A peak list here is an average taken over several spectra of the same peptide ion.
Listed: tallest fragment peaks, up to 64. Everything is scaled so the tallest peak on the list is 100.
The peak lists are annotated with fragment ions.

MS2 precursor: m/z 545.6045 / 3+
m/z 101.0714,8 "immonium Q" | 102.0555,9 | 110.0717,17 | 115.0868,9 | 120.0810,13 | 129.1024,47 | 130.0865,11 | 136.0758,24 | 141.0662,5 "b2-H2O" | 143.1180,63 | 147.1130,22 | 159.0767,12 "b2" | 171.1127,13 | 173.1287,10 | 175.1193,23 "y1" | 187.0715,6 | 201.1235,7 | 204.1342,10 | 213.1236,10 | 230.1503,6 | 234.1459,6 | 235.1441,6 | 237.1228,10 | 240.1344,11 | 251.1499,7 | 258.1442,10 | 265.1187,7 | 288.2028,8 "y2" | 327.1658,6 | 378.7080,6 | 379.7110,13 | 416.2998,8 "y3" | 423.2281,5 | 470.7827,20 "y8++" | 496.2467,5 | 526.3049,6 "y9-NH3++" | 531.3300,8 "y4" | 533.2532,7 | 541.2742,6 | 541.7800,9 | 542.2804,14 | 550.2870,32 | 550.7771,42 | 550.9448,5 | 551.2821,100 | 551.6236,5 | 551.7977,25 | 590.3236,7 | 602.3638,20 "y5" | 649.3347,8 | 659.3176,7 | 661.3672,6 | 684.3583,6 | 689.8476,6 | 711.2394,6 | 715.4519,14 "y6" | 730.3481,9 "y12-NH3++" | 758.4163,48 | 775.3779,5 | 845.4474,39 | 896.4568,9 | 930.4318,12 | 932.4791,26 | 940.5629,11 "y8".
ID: TGNMM(+31.99)QPQLADKIR
Conf.: 0.55
Other possibilities: TGNM(+31.99)MQPQLADKIR (0.45)
Protein match: Valine--tRNA ligase (valS, P07118)

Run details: The biological material was derived from Escherichia coli. Fragmentation by HCD.